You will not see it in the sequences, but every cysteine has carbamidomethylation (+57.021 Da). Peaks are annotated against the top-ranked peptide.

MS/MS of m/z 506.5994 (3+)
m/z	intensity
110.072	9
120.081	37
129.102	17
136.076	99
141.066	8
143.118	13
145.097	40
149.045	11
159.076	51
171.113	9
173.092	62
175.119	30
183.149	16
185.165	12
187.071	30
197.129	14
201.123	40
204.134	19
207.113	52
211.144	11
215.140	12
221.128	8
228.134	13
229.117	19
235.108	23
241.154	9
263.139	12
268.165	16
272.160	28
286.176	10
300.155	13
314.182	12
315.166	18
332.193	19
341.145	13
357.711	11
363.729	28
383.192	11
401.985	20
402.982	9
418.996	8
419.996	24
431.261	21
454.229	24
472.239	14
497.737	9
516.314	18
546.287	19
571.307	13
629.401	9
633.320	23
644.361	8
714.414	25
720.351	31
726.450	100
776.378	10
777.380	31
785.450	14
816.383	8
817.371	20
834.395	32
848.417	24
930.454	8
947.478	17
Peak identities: 204.134 is y2, 332.193 is y3, 431.261 is y4, 546.287 is y5, 633.320 is y6, 720.351 is y7, 834.395 is y8, 947.478 is y9, 187.071 is b2, 300.155 is b3, 472.239 is b5, 571.307 is b6, 129.102 is y1-H2O, 314.182 is y3-H2O, 315.166 is y3-NH3, 816.383 is y8-H2O, 817.371 is y8-NH3, 930.454 is y9-NH3, 383.192 is b4-H2O, 454.229 is b5-H2O, 159.076 is a2, 272.160 is a3, 268.165 is internal AIT-H2O, 286.176 is internal AIT
Interpretation: DAITAVINSSDVQGK (very strong, 99%)
Modified residues: none; Calculated monoisotopic mass: 1516.7733 Da; Intensity explained: 34%; Bonds covered: 11 of 14; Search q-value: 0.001; Source protein: Allophycocyanin beta subunit apoprotein (Osc7112_3248, K9VI63); Protein positions: 3-17; Precursor neutral mass: 1516.776 Da

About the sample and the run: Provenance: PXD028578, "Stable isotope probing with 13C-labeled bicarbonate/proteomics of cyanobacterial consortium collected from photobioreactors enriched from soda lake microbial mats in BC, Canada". The material is from Phormidium sp. OSCR. Experimental condition: material: cell pellet; treatment: 13C-bicarbonate (2% 13C); setting: stirred photobioreactor, 16:8 h light:dark. Protease used: trypsin. Recorded with HCD fragmentation (instrument: Q Exactive).